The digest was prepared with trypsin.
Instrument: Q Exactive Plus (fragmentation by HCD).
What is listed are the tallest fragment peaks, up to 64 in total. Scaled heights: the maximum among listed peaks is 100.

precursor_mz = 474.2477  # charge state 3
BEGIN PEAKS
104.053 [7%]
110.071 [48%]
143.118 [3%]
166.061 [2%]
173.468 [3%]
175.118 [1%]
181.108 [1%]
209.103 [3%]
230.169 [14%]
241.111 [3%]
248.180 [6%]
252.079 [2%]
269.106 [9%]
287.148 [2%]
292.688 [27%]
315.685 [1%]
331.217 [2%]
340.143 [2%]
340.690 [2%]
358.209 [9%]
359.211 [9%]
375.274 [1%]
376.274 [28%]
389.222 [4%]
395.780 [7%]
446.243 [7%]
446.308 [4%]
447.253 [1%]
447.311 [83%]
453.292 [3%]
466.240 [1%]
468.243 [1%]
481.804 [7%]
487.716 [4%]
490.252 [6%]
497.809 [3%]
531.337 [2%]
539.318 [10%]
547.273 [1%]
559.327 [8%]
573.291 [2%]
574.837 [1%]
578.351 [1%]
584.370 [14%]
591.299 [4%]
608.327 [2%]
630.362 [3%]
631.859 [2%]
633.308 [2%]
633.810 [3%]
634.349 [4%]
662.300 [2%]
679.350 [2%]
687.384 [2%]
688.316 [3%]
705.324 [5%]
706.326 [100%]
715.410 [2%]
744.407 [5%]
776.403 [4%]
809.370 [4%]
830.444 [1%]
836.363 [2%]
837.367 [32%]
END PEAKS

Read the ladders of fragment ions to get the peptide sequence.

Precursor m/z = 474.2477, charge = 3+, neutral mass = 1419.721 Da.

With water plus a proton (19.018) as the starting point, the y ladder from the C-terminus reads:
y1 376.274: +357.256 = K(+229.16)
y2 447.311: +71.037 = A
y3 584.370: +137.059 = H
y4 715.410: +131.040 = M
y5 830.444: +115.034 = D
The whole peptide (MH+) lies 590.28 above the last y ion, matching unidentified residues

b-ion ladder, read starting at the N-terminus, from a single proton (1.007):
b1 359.211: +358.204 = E with the terminal +229.16
b2 490.252: +131.041 = M
b3 591.299: +101.047 = T
b4 706.326: +115.027 = D
b5 837.367: +131.041 = M
The gap from the last b ion to the whole peptide (MH+, less water) is 565.35, which corresponds to unidentified residues

matched_peptide = (+229.16)-EMTDMHAK(+229.16); calculated_mass = 1419.726 Da.

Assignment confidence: confident
Interpreted peaks: 376.274 -> y1; 447.311 -> y2; 584.370 -> y3; 292.688 -> y3 2+; 715.410 -> y4; 358.209 -> y4 2+; 830.444 -> y5; 359.211 -> b1; 490.252 -> b2; 591.299 -> b3; 706.326 -> b4; 837.367 -> b5; 487.716 -> b6 2+; 573.291 -> b3-H2O; 688.316 -> b4-H2O; 331.217 -> a1; 809.370 -> a5; 468.243 -> p-H2O 3+; 181.108 -> internal-HA-CO; 209.103 -> internal-HA; 241.111 -> internal-MH-CO; 269.106 -> internal-MH; 340.143 -> internal-MHA; 104.053 -> immonium M; 110.071 -> immonium H; 230.169 -> cleaved tag